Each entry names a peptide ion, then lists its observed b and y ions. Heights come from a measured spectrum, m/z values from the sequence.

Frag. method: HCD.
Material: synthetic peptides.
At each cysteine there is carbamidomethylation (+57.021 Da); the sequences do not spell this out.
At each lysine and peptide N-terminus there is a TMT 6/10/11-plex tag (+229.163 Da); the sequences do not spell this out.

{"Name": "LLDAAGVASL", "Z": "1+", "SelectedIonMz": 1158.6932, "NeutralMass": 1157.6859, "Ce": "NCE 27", "x": [1027.599,940.567,869.529,816.446,770.461,713.440,642.402,571.365,456.338,343.254], "intensity": [34,67,100,2,42,53,36,75,20,15], "annotation": ["b9","b8","b7","y9","b6","b5","b4","b3","b2","b1"]}

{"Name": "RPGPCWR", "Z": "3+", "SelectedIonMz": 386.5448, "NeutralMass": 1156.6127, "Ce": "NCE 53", "x": [772.356,675.303,618.282,540.346,521.229,483.324,386.271,361.198,319.203,309.644,270.676,242.166,193.639,175.119], "intensity": [4,13,8,2,20,2,3,29,8,2,27,5,11,100], "annotation": ["y6","y5","y4","b3","y3","b2","b1","y2","b4²⁺","y4²⁺","b3²⁺","b2²⁺","b1²⁺","y1"]}

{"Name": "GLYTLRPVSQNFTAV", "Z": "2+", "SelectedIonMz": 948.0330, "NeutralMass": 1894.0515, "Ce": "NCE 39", "x": [1608.874,1495.790,1458.827,1344.784,1332.727,1231.679,1216.725,1129.693,1118.595,962.494,933.572,889.494,853.975,803.451,777.471,729.917,679.341,672.896,664.387,608.866,565.350,563.339,515.816,400.276,290.171,287.192,189.123,118.086], "intensity": [3,8,9,4,12,8,4,5,7,6,14,32,69,54,29,100,2,24,45,7,6,34,3,48,4,50,14,7], "annotation": ["y14","y13","b11","b10","y12","y11","b9","b8","y10","y9","b6","b14²⁺","b13²⁺","b12²⁺","b5","b11²⁺","y6","b10²⁺","b4","b9²⁺","b8²⁺","b3","b7²⁺","b2","y3","b1","y2","y1"]}

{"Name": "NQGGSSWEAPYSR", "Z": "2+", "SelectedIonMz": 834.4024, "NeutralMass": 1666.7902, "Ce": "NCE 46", "x": [1324.592,1196.533,1146.538,1082.490,1075.501,995.458,946.458,908.426,760.379,722.347,673.347,593.304,586.315,529.293,522.267,472.272,425.214,344.213,262.151,175.119], "intensity": [3,7,5,3,20,5,26,7,70,10,51,78,31,29,50,40,7,100,24,97], "annotation": ["y12","y11","b9","y9","b8","y8","b7","y7","b6","y6","b5","y5","b4","b3","y4","b2","y3","b1","y2","y1"]}

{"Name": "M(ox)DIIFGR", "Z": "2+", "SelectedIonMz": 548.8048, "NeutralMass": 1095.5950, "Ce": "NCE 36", "x": [922.491,865.469,720.404,718.401,605.377,492.293,492.233,379.209,377.206,232.140,175.119], "intensity": [2,4,37,19,100,12,20,14,5,12,64], "annotation": ["b6","b5","y6","b4","y5","y4","b2","y3","b1","y2","y1"]}

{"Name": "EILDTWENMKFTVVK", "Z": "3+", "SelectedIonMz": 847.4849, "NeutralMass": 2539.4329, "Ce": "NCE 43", "x": [1361.661,1310.827,1230.620,1179.786,1116.578,987.535,984.021,933.497,921.023,870.500,859.963,822.529,801.456,777.460,712.939,700.408,675.460,655.917,590.397,585.381,574.413,475.344,472.297,376.276,359.213], "intensity": [2,1,6,2,6,4,3,3,3,2,5,14,19,1,4,56,16,3,4,18,13,31,45,54,100], "annotation": ["b9","y7","b8","y6","b7","b6","b12²⁺","b11²⁺","y11²⁺","y10²⁺","b10²⁺","y5","b5","y9²⁺","y8²⁺","b4","y4","y7²⁺","y6²⁺","b3","y3","y2","b2","y1","b1"]}

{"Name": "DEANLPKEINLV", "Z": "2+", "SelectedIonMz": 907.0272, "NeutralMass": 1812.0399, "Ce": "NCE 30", "x": [1468.841,1339.815,1268.778,1154.735,1041.651,944.598,848.488,791.946,772.404,734.932,678.382,659.320,613.861,545.277,474.240,345.197,231.170], "intensity": [8,6,6,5,48,3,100,99,43,55,54,26,17,13,19,23,2], "annotation": ["b9","y10","y9","y8","y7","y6","b11²⁺","b10²⁺","b5","y11²⁺","b8²⁺","b4","b7²⁺","b3","b2","b1","y2"]}

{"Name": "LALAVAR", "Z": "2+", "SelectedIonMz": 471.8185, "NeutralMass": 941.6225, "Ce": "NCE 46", "x": [697.481,600.383,598.413,529.346,527.375,414.291,345.224,343.254,246.156,175.119], "intensity": [5,14,67,6,100,85,5,43,12,91], "annotation": ["b5","y6","b4","y5","b3","b2","y3","b1","y2","y1"]}

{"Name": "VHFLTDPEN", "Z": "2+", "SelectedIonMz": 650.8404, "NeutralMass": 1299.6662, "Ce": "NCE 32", "x": [942.525,827.498,726.450,613.366,584.814,520.292,474.183,471.766,466.298,414.252,363.729,359.156,329.239,262.103,133.061], "intensity": [100,18,32,38,16,12,9,78,34,6,10,85,11,8,11], "annotation": ["b6","b5","b4","b3","b8²⁺","b7²⁺","y4","b6²⁺","b2","b5²⁺","b4²⁺","y3","b1","y2","y1"]}

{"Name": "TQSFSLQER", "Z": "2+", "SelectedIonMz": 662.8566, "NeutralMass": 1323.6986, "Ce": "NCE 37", "x": [1150.594,1021.552,994.495,893.493,866.437,780.409,779.405,693.377,632.336,546.308,545.304,459.276,432.220,331.218,304.162,175.119], "intensity": [31,24,32,39,28,82,19,35,17,34,9,19,7,29,7,100], "annotation": ["b8","b7","y8","b6","y7","b5","y6","b4","y5","b3","y4","b2","y3","b1","y2","y1"]}

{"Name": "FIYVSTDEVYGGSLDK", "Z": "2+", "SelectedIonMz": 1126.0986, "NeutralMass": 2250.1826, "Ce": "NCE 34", "x": [1499.743,1283.672,1196.636,1184.604,1055.561,968.525,839.486,805.462,752.454,691.419,653.386,491.303,490.323,377.239,376.276], "intensity": [29,24,25,17,22,45,14,38,57,10,68,22,58,57,100], "annotation": ["y12","b9","y9","b8","b7","y7","b5","y6","b4","y4","b3","y2","b2","b1","y1"]}

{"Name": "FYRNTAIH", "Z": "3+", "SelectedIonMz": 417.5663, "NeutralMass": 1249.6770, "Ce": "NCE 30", "x": [982.531,911.494,548.311,540.302,491.769,456.250,441.246,405.727,377.239,348.705,340.198,269.161,156.077], "intensity": [5,3,22,5,46,20,1,3,6,4,1,4,100], "annotation": ["b6","b5","b7²⁺","b2","b6²⁺","b5²⁺","y4","b4²⁺","b1","b3²⁺","y3","y2","y1"]}

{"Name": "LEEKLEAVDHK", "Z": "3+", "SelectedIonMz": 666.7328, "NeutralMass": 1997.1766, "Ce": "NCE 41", "x": [1485.856,1370.830,1271.761,1200.724,1040.594,958.597,828.472,811.961,798.467,743.432,727.430,699.429,685.918,636.384,628.362,600.866,536.344,513.335,479.802,472.297,376.276,343.254,257.171], "intensity": [15,6,8,11,13,8,14,12,20,59,10,7,7,19,22,55,8,100,17,19,60,23,5], "annotation": ["b9","b8","b7","b6","y7","b4","y10²⁺","b10²⁺","y5","b9²⁺","y4","y8²⁺","b8²⁺","b7²⁺","y3","b6²⁺","b5²⁺","y2","b4²⁺","b2","y1","b1","y2²⁺"]}

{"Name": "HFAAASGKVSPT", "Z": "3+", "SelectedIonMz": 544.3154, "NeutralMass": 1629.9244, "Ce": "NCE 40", "x": [1046.604,975.567,904.530,871.462,817.498,814.441,760.477,727.409,707.914,664.398,656.372,614.864,585.335,514.298,436.235,407.724,367.229,364.208,328.690,304.150,293.171,257.652,217.118,184.118,120.066], "intensity": [1,1,4,2,3,2,2,9,5,10,28,39,38,36,1,2,100,9,65,11,94,56,92,4,2], "annotation": ["y9","y8","y7","b7","y6","b6","y5","b5","b10²⁺","b9²⁺","b4","b8²⁺","b3","b2","b7²⁺","b6²⁺","b1","b5²⁺","b4²⁺","y3","b3²⁺","b2²⁺","y2","b1²⁺","y1"]}